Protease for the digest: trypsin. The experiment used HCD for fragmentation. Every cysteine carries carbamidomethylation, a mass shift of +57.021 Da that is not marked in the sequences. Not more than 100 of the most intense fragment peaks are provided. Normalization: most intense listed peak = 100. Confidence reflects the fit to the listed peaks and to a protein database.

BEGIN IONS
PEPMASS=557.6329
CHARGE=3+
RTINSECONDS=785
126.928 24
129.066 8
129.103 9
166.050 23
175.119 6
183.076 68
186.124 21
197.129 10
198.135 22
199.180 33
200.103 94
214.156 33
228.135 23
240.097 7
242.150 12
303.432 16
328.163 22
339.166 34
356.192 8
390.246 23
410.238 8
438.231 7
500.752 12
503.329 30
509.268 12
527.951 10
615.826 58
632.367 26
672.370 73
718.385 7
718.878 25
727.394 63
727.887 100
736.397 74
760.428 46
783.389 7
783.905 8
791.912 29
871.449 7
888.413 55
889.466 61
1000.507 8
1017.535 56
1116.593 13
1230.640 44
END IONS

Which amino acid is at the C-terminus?
K, lysine.

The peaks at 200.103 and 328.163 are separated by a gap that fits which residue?
The residue mass of glutamine (Q) is 128.059, which matches the gap of 128.060.

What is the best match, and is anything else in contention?
AQQINVQEQEISRK, 99%

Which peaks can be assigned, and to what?
727.887	y12-NH3++
200.103	b2
736.397	y12++
672.370	y11++
183.076	b2-NH3
727.394	y12-H2O++
889.466	y7
615.826	y10++
1017.535	y8
760.428	y6
1230.640	y10
214.156	internal-QI-CO
503.329	y4
791.912	y13-NH3++
632.367	y5
228.135	internal-IN
390.246	y3
328.163	b3
1116.593	y9
509.268	y8++
500.752	y8-NH3++
242.150	internal-QI
129.103	y1-H2O
356.192	internal-QIN
1000.507	y8-NH3
871.449	y7-H2O

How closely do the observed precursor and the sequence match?
Against the calculated m/z of 557.6322, the error is +1.3 ppm.

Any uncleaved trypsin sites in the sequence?
1; cleavage was missed after R13.